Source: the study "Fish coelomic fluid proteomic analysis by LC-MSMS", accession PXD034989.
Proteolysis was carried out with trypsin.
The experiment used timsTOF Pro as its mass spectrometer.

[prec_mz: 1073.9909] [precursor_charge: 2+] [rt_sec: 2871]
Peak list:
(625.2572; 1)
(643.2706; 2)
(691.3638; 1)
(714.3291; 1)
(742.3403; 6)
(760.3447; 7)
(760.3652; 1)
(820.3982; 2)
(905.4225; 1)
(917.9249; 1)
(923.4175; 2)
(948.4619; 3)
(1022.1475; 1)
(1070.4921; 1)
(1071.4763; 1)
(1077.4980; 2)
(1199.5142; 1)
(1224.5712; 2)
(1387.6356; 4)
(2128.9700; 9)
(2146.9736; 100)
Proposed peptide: GAGETSGTVYFEQEEGSATVK
Confidence: probable, 90%
Monoisotopic mass: 2145.9702 Da
Error: -1.4 ppm
Explained intensity: 89%
Bond coverage: 6 of 20
Order not fixed by the main ion series: G1-V9, E15-K21
Annotation:
ion	m/z
y7	691.36
y8 +E	820.40
y9 +Q	948.46
y10 +E	1077.50
y11 +F	1224.57
y12 +Y	1387.64
b9	760.34
b10 +Y	923.42
b11 +F	1070.49
b12 +E	1199.51
b8-H2O	643.27
b9-H2O	742.34
p	2146.97